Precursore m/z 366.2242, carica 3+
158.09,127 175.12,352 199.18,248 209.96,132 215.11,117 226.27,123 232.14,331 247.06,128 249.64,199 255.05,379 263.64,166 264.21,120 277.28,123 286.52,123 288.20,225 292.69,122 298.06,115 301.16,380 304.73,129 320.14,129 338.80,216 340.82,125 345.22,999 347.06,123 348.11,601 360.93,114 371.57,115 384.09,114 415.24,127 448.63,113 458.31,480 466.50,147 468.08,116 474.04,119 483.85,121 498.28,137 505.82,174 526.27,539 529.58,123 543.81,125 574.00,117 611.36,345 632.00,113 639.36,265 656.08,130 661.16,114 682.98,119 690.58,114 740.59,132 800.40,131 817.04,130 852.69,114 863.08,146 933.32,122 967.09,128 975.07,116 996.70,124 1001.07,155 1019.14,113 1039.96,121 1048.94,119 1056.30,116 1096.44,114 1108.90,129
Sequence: SGRPQLLLGR - 99%
Modifications: none | Elemental formula: C47H85N17O13 | Monoisotopic mass: 1095.6513 Da | Precursor mass error: -0.5 ppm | Share of listed intensity explained: 36% | Neutral mass: 1095.651 Da | Residues the ladder does not order: S1-R3, P4-Q5
Assigned peaks: 158.09 [y1-NH3]; 175.12 [y1]; 215.11 [y2-NH3]; 232.14 [y2]; 263.64 [b5 2+]; 301.16 [b3]; 345.22 [y3]; 458.31 [y4]; 498.28 [a5]; 526.27 [b5]; 611.36 [a6]; 639.36 [b6]

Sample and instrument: The sample material stems from Chlamydomonas reinhardtii. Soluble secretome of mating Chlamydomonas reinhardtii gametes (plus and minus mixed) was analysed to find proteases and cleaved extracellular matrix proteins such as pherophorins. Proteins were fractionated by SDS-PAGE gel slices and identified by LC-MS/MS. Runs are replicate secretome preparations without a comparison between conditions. The sample: material: soluble secretome of mating gametes; extract: SDS-PAGE gel slice, tryptic digest. The digesting enzyme was trypsin. Run on Orbitrap Fusion.